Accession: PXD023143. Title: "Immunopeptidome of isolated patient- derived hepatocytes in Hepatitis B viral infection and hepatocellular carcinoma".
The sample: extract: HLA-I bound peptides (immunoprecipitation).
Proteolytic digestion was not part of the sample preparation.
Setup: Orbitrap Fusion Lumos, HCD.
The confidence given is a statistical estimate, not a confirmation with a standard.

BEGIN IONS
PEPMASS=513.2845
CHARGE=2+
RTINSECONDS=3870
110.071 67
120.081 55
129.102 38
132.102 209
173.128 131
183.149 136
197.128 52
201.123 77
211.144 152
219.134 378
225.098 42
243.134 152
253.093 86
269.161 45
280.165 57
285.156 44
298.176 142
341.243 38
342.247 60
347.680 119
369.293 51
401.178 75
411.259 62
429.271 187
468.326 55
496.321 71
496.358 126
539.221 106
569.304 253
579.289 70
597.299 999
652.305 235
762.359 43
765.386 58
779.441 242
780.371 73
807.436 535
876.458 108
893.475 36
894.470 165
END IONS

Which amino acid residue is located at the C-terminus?
The residue is leucine or isoleucine (L/I).

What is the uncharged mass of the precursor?
1024.554 Da, obtained as 2 × (m/z − 1.00728).

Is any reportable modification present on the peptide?
No, there is none to report.

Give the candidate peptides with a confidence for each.
1. ERDPVPLSI | 0.99

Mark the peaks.
132.102 -> y1, 219.134 -> y2, 429.271 -> y4, 401.178 -> b3, 597.299 -> b5, 347.680 -> b6 2+, 807.436 -> b7, 894.470 -> b8, 201.123 -> y2-H2O, 411.259 -> y4-H2O, 579.289 -> b5-H2O, 876.458 -> b8-H2O, 569.304 -> a5, 779.441 -> a7, 183.149 -> PL-CO internal, 197.128 -> PV internal, 211.144 -> PL internal, 280.165 -> PLS-H2O internal, 298.176 -> PLS internal

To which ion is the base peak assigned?
The peak at m/z 597.299 is b5: the first 5 residues (ERDPV), charge 1+.

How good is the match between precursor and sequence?
Using the theoretical m/z of 513.2849, one obtains an error of -0.8 ppm.